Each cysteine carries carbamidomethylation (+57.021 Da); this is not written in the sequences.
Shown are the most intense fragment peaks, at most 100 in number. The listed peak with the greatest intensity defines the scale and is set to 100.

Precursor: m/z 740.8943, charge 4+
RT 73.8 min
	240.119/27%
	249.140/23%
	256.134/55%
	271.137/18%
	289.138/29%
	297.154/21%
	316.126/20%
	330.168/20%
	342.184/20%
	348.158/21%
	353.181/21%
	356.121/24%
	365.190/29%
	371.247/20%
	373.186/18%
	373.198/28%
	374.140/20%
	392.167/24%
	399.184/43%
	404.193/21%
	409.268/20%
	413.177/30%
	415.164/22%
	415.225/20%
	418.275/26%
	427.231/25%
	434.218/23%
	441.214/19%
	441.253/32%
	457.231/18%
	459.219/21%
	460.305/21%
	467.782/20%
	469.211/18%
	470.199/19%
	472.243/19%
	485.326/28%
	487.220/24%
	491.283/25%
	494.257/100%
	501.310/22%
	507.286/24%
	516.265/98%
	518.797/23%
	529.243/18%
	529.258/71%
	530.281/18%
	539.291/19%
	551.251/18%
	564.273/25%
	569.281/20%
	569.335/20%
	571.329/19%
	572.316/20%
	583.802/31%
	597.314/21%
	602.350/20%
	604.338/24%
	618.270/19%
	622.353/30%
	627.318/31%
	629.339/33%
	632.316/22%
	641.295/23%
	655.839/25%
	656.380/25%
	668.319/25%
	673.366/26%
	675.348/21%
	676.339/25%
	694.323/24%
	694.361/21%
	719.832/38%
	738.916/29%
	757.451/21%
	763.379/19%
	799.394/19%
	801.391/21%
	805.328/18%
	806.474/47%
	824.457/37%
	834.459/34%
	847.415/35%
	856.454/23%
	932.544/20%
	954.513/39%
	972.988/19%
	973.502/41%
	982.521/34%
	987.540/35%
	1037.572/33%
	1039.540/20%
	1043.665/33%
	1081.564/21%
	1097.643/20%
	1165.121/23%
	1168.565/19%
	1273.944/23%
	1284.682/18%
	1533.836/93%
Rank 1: SITDVVNVGIGGSDLGPLMVTEALKPYSK [probable]
Mods: none
Molecular formula: C131H218N32O43S
Theoretical neutral mass: 2959.5576 Da
Bond coverage: 7 of 28
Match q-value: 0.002
Residues whose order the peaks leave open: S1-V5, V6-L15, P17-V20, T21-E22, A23-L24, P26-K29
Interpreted peaks:
ion	m/z
int NVG	271.137
int ITD	330.168
int PLM	342.184
b4-H2O	399.184
int PLMV	441.253
y4	494.257
b5	516.265
y9 2+	518.797
b6-H2O	597.314
y5-H2O	604.338
y5	622.353
y13 2+	738.916
y7	806.474
y19-NH3 2+	973.502
b11-H2O	1037.572
y23-NH3 2+	1165.121
y14	1533.836

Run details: Experimental condition: extract: PBS wash with protease inhibitors. Digestion protease: trypsin. Tandem mass spectra were obtained on timsTOF Pro.